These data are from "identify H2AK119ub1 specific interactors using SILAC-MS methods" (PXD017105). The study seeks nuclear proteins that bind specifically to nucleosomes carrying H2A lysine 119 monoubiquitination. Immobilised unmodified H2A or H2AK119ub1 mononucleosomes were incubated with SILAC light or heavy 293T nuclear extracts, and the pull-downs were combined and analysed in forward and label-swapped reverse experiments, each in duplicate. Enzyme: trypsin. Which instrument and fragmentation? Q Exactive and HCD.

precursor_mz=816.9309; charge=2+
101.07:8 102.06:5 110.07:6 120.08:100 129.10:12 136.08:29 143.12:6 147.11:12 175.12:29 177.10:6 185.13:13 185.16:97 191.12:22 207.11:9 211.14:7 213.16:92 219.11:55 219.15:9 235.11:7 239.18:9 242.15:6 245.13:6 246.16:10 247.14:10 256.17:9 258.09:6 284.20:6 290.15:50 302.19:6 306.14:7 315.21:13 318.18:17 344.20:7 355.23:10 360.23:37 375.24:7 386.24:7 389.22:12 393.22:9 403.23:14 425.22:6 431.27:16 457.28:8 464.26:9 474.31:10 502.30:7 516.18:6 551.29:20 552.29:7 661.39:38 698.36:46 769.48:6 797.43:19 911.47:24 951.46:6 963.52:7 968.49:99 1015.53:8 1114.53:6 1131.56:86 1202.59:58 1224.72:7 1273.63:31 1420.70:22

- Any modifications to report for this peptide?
  None.

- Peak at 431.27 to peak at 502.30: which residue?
  They sit 71.03 apart, and that matches alanine (A) (residue mass 71.04).

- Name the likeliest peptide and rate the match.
  LVFAAYGNVFSAFAR - 99%

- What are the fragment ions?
  - F immonium, 120.08
- Y immonium, 136.08
- y1, 175.12
- a2, 185.16
- internal-FA-CO, 191.12
- internal-AY-CO, 207.11
- b2, 213.16
- internal-FA, 219.11
- internal-AY, 235.11
- y2, 246.16
- internal-VF, 247.14
- internal-FAA, 290.15
- internal-AAY, 306.14
- internal-VFA, 318.18
- b3, 360.23
- internal-VFAA, 389.22
- y3, 393.22
- b4, 431.27
- y4, 464.26
- a5, 474.31
- b5, 502.30
- y5, 551.29
- y6, 698.36
- y7, 797.43
- y8, 911.47
- y9-NH3, 951.46
- y9, 968.49
- y10-NH3, 1114.53
- y10, 1131.56
- y11, 1202.59
- y12, 1273.63
- y13, 1420.70

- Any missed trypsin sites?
  Zero missed sites.

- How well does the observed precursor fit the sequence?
  m/z calculated: 816.9303. Resulting error: +0.8 ppm.

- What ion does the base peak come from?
  m/z 120.08 = F immonium; the immonium ion of phenylalanine.